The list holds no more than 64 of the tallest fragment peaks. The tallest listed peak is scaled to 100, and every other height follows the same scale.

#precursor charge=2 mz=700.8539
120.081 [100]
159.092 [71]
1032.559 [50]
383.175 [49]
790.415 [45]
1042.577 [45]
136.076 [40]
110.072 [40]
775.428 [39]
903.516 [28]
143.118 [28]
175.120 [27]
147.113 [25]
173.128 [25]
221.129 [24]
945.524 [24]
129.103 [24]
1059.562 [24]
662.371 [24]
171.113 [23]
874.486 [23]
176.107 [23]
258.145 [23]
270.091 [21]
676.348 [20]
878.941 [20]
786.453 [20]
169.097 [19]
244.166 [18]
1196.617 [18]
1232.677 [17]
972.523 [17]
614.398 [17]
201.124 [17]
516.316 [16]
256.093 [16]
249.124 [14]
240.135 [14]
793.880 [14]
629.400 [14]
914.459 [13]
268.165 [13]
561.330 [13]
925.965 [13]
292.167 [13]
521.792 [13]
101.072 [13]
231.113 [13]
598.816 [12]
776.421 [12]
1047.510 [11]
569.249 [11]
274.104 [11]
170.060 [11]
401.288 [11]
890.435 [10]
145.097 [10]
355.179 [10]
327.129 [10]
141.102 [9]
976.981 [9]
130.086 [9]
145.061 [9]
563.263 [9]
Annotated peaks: imm(Q) 101.072 | a(2) 145.061 | imm(W) 159.092 | y(1) 175.120 | internal PAV 268.165 | internal WPA 355.179 | y(9)^2+ 521.792 | y(4) 563.263 | y(5) 676.348 | y(7) 874.486 | y(8) 945.524 | y(9) 1042.577
First choice: GDWPAVVLQMER
Estimated probability: 0.99
Modifications: none; Precursor mass error: +1.0 ppm; Explained intensity: 20%; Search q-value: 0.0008; Protein match: Prolyl 3-hydroxylase 1 (P3H1, Q6JHU8)

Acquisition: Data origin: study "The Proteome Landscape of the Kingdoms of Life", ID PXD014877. The proteins were cleaved with trypsin. Which instrument and fragmentation? Q Exactive and HCD.